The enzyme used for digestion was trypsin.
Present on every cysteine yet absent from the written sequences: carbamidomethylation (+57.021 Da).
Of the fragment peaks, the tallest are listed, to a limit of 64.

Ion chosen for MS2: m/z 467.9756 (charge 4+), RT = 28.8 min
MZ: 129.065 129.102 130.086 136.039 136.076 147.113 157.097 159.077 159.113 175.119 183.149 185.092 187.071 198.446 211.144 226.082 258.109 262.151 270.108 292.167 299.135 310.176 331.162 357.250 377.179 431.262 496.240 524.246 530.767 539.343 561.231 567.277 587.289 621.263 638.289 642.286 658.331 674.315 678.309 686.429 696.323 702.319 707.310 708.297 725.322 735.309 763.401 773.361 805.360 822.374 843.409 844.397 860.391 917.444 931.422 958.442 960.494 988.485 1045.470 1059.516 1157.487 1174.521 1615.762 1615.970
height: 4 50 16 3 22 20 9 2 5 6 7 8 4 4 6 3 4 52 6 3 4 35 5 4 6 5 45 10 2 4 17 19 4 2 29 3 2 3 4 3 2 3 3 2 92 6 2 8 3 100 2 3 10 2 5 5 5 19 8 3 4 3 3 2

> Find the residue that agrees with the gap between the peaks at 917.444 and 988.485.
Delta = 71.041; match: alanine (A) (residue mass 71.037).

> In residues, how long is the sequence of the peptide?
17 residues.

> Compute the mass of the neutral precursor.
1867.873 Da, where the mass equals 4 times (m/z − 1.00728).

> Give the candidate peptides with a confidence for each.
- KSN(deam)GRPEFAANEAGEYK	95%

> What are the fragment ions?
y1-H2O at 129.102, y1-NH3 at 130.086, imm(Y) at 136.076, y1 at 147.113, int EAG at 258.109, y2-H2O at 292.167, y2 at 310.176, b3 at 331.162, b7-NH3++ at 377.179, y4 at 496.240, y5 at 567.277, b11++ at 587.289, y6-H2O at 678.309, y6 at 696.323, b8 at 917.444, a9 at 960.494, b9 at 988.485, b10 at 1059.516